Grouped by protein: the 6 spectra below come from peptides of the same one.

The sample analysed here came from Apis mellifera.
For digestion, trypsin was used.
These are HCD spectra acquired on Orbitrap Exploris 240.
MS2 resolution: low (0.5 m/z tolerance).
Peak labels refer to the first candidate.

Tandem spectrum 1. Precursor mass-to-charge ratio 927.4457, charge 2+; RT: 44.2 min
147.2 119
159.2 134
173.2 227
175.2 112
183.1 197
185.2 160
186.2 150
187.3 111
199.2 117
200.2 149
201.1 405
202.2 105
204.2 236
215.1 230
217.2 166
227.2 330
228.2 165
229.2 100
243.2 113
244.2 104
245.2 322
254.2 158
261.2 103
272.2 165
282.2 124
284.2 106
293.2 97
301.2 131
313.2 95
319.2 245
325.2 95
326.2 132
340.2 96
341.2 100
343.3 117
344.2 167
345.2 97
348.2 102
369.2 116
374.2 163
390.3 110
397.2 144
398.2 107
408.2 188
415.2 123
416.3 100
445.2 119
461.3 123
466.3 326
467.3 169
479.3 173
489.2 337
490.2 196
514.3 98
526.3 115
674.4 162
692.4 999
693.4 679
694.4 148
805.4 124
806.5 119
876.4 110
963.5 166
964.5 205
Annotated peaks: 147.2 = y1, 173.2 = a2, 183.1 = b2-H2O, 201.1 = b2, 204.2 = y2, 272.2 = a3, 282.2 = b3-H2O, 301.2 = y3-H2O, 319.2 = y3, 397.2 = b4-H2O, 415.2 = b4, 466.3 = y4, 526.3 = b5-H2O, 674.4 = y6-H2O, 692.4 = y6, 805.4 = y7, 876.4 = y8, 963.5 = y9
ID: EAVDEYAISALPEFDGK (prob. 99%)

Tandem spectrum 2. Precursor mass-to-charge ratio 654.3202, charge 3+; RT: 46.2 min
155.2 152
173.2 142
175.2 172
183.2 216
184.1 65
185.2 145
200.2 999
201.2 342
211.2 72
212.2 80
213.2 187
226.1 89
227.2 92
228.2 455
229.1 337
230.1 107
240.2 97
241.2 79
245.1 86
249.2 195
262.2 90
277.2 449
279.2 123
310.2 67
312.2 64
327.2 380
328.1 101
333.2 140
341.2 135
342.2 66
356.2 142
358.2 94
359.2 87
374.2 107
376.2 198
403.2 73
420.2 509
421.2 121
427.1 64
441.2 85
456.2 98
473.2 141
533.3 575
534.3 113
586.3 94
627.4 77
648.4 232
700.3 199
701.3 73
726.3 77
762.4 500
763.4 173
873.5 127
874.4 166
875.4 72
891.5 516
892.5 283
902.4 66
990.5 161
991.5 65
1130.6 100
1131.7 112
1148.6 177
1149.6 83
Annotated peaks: 175.2 = y1, 200.2 = a2, 211.2 = b2-NH3, 228.2 = b2, 245.1 = y2-NH3, 262.2 = y2, 310.2 = b3-NH3, 327.2 = b3, 333.2 = y3, 403.2 = y4-NH3, 420.2 = y4, 421.2 = y4 isotope, 456.2 = b4, 533.3 = y5, 534.3 = y5 isotope, 648.4 = y6, 700.3 = b6, 701.3 = b6 isotope, 762.4 = y7, 763.4 = y7 isotope, 873.5 = y8-H2O, 874.4 = y8-NH3, 875.4 = y8-NH3 isotope, 891.5 = y8, 892.5 = y8 isotope, 990.5 = y9, 991.5 = y9 isotope, 1130.6 = y11-H2O, 1148.6 = y11, 1149.6 = y11 isotope
ID: NLVEEDIGTVENDLSASR (prob. 99%)

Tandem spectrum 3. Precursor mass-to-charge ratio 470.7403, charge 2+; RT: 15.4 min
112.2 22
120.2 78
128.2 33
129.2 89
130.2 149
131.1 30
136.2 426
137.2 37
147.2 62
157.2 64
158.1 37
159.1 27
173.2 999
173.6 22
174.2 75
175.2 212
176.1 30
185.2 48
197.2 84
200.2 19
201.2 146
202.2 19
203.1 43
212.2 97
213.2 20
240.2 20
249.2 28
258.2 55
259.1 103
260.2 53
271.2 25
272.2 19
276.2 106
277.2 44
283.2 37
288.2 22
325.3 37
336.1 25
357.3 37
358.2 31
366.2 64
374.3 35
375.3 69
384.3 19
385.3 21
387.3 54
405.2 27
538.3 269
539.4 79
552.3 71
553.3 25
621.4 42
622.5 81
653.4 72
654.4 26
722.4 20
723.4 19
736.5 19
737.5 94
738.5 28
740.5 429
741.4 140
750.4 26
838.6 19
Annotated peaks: 136.2 = Imm-Y, 157.2 = y1-H2O, 173.2 = a2, 175.2 = y1, 201.2 = b2, 258.2 = y2-H2O, 259.1 = y2-NH3, 276.2 = y2, 288.2 = b3, 357.3 = y3-H2O, 375.3 = y3, 385.3 = b4-H2O, 538.3 = y4, 539.4 = y4 isotope, 653.4 = y5, 654.4 = y5 isotope, 722.4 = y6-H2O, 740.5 = y6, 741.4 = y6 isotope
ID: SLSDYVTR (prob. 99%)

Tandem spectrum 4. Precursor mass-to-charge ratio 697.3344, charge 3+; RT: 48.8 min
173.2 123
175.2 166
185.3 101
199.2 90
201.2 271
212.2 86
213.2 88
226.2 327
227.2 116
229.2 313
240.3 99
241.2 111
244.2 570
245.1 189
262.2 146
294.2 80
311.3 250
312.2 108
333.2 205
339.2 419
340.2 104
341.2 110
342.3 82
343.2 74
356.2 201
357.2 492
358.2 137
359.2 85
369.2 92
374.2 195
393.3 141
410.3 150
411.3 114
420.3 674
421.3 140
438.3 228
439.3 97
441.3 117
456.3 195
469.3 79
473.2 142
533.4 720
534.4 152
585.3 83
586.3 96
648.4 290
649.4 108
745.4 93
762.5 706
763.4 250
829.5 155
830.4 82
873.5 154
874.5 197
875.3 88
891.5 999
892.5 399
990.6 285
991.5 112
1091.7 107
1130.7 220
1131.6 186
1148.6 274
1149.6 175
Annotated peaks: 175.2 = y1, 226.2 = b2-H2O, 244.2 = b2, 262.2 = y2, 333.2 = y3, 339.2 = b3-H2O, 357.2 = b3, 358.2 = b3 isotope, 420.3 = y4, 421.3 = y4 isotope, 438.3 = b4-H2O, 456.3 = b4, 533.4 = y5, 534.4 = y5 isotope, 585.3 = b5, 648.4 = y6, 649.4 = y6 isotope, 745.4 = y7-NH3, 762.5 = y7, 763.4 = y7 isotope, 829.5 = b7, 830.4 = b7 isotope, 873.5 = y8-H2O, 891.5 = y8, 892.5 = y8 isotope, 990.6 = y9, 991.5 = y9 isotope, 1091.7 = y10, 1148.6 = y11, 1149.6 = y11 isotope
ID: ENLVEEDIGTVENDLSASR (prob. 99%)

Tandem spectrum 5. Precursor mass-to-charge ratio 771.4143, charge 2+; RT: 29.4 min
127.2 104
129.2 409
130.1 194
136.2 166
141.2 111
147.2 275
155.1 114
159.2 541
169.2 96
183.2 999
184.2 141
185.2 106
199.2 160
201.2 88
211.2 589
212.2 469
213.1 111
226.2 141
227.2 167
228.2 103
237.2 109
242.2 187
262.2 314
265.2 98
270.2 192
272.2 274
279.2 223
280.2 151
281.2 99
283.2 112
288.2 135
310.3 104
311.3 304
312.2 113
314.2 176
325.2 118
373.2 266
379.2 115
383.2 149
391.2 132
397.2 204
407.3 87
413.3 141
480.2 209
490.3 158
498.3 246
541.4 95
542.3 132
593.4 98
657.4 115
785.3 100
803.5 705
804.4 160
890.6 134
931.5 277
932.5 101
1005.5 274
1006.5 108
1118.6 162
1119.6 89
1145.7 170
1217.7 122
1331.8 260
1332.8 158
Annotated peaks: 129.2 = y1-H2O, 147.2 = y1, 159.2 = Imm-W, 183.2 = a2, 211.2 = b2, 262.2 = y2, 373.2 = y3-H2O, 379.2 = b3-H2O, 391.2 = y3, 397.2 = b3, 480.2 = b4-H2O, 490.3 = y4, 498.3 = b4, 593.4 = b5-H2O, 803.5 = y7, 804.4 = y7 isotope, 931.5 = y8, 932.5 = y8 isotope, 1145.7 = y10, 1331.8 = y11, 1332.8 = y11 isotope
ID: PIWTLKPSEVEDK (prob. 99%)

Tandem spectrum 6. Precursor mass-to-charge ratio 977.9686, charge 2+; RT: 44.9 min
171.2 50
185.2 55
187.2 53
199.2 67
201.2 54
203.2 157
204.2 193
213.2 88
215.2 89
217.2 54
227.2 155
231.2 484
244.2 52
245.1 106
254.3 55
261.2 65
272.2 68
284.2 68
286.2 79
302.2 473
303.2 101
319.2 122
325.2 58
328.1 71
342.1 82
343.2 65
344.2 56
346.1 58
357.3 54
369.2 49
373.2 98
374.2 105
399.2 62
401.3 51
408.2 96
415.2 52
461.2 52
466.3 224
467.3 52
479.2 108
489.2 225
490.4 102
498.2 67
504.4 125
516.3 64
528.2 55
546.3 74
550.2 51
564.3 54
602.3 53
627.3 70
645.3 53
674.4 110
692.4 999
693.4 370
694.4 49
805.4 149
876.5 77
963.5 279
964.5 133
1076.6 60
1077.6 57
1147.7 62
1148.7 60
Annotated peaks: 187.2 = y2-NH3, 203.2 = a2, 204.2 = y2, 213.2 = b2-H2O, 231.2 = b2, 284.2 = b3-H2O, 302.2 = b3, 319.2 = y3, 373.2 = a4, 401.3 = b4, 466.3 = y4, 467.3 = y4 isotope, 498.2 = b5-H2O, 516.3 = b5, 627.3 = b6-H2O, 645.3 = b6, 674.4 = y6-H2O, 692.4 = y6, 693.4 = y6 isotope, 805.4 = y7, 876.5 = y8, 963.5 = y9, 964.5 = y9 isotope, 1076.6 = y10, 1147.7 = y11
ID: TEAVDEYAISALPEFDGK (prob. 99%)

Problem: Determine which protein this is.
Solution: Heat shock protein 83 (412150, A0A7M7R608).

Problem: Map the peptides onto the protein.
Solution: ENLVEEDIGTVENDLSASR (21-39), NLVEEDIGTVENDLSASR (22-39), PIWTLKPSEVEDK (349-361), SLSDYVTR (528-535), TEAVDEYAISALPEFDGK (574-591), EAVDEYAISALPEFDGK (575-591).

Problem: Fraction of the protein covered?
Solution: 58 of 798 residues, which is 7%.